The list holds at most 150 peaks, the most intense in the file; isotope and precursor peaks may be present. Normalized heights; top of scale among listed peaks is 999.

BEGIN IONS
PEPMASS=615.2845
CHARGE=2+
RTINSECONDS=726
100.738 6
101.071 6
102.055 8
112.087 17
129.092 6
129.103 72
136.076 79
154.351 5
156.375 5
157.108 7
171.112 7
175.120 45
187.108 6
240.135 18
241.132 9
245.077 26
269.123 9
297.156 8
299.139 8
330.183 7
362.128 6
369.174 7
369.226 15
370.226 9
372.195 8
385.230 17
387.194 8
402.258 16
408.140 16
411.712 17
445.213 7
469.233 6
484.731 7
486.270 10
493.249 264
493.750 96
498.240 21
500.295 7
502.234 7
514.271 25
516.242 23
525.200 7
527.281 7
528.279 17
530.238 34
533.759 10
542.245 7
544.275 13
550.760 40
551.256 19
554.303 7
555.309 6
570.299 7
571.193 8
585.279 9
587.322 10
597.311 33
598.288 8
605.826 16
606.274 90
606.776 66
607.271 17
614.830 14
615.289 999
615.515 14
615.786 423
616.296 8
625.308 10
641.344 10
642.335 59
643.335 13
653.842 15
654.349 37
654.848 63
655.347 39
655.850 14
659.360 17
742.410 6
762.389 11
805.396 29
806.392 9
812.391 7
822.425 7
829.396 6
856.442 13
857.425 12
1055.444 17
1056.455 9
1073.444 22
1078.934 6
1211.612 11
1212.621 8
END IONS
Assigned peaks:
y1 +R: 175.120
y3 +AR: 402.258
y5 +QE: 659.360
y5^2: 330.183
y6 +Y: 822.425
y6^2: 411.712
y7^2 +Y: 493.249
y8^2 +D: 550.760
b2 +ED: 245.077
b3 +Y: 408.140
b8: 1055.444
y1-18: 157.108
y3-17: 385.230
y4-17: 514.271
y5-18: 641.344
y5-17: 642.335
y6-17: 805.396
y7-17^2: 484.731
y8-17^2: 542.245
a1: 102.055
prec-18^2: 606.274
imm(Q): 101.071
imm(R-17): 112.087
imm(Y): 136.076
y7^2 M+1: 493.750
y8^2 M+1: 551.256
prec-18^2 M+1: 606.776
y5-17 M+1: 643.335
b8 M+1: 1056.455
Hits:
- EDYYQEARR - 99%
Molecular formula: C52H76N16O19; Explained intensity: 31%; Bond coverage: 6 of 8; Measured neutral mass: 1228.554 Da; Stretches of unproven order: Q5-E6, A7-R8

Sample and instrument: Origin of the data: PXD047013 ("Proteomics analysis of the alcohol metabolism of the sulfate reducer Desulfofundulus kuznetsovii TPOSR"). Species: Desulfofundulus sp. TPOSR. Experimental condition: strain: TPOSR (DSM 110707); genome: GCF_011393055.1; material: cells; treatment: methanol (20 mM) as electron donor; time: mid-exponential phase. Digestion: trypsin. The spectra come from Orbitrap Exploris 480, and fragmentation was by HCD.